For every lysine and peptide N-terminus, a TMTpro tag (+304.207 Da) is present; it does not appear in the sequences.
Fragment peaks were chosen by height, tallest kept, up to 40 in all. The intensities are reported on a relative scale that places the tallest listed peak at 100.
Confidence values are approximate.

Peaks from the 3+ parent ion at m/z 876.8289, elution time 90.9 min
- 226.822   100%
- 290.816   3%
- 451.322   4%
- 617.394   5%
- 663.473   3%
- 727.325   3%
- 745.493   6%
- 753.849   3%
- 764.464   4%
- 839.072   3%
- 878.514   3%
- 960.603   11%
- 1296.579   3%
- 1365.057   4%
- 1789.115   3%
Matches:
* AQIFNFSSGPAMLPAEVLK [fairly confident]
PTMs: only the fixed ones
Calculated mass: 2627.4642 Da
Error: +0.2 ppm
Matched intensity: 19%
Bonds covered: 6 of 18
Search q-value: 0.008
What each peak is: 451.322 y(1), 663.473 y(3), 960.603 y(6), 617.394 b(3), 764.464 b(4), 878.514 b(5)

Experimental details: The proteins underwent trypsin digestion. Data were collected on Orbitrap Fusion Lumos.